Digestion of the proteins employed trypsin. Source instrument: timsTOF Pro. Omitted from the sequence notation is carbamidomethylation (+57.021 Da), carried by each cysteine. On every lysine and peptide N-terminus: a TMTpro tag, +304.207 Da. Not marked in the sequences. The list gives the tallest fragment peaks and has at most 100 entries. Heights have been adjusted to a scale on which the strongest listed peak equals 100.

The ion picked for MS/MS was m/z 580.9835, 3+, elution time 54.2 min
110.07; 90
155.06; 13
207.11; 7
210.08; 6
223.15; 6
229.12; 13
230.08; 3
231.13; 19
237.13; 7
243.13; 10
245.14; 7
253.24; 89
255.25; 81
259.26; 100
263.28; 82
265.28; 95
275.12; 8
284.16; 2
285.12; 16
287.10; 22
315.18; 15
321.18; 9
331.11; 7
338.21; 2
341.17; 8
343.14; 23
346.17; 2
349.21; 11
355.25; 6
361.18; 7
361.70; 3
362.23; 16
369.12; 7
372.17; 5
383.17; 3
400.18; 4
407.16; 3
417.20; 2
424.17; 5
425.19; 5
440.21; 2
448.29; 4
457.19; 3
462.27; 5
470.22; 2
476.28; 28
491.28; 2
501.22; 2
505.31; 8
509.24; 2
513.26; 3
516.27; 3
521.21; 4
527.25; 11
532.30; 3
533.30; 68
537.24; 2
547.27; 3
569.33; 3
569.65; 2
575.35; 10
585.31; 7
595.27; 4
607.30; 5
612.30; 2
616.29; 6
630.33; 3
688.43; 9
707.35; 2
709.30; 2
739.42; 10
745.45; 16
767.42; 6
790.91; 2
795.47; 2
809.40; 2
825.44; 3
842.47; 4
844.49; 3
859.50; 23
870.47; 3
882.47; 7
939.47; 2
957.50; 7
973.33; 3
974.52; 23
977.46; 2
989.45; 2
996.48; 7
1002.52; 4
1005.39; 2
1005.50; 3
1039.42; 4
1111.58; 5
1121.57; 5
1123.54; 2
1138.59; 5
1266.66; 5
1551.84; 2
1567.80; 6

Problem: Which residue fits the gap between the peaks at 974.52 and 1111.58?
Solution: The two peaks differ by 137.06; this matches histidine (H), residue mass 137.06.

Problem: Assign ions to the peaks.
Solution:
- 110.07: Imm-H
- 287.10: int(DNG)
- 346.17: y3-17
- 362.23: b1
- 400.18: int(DNGI)
- 448.29: a2
- 476.28: b2
- 505.31: a3
- 516.27: b3-17
- 521.21: int(PHDNG)
- 527.25: b8^2
- 533.30: b3
- 575.35: y5
- 688.43: y6
- 739.42: a5
- 745.45: y7
- 767.42: b5
- 842.47: y8-17
- 859.50: y8
- 957.50: y9-17
- 974.52: y9
- 996.48: b7
- 1111.58: y10

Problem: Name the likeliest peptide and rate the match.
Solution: GNGPHDNGIIVSTR
Confidence in the match: very strong, 99%

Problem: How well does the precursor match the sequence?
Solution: Theoretical m/z 580.9819; mass error +2.7 ppm.

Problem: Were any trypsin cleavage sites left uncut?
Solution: None present.

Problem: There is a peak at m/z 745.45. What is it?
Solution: The peak at m/z 745.45 is the ion y7, which here means the last 7 residues (GIIVSTR), charge 1+.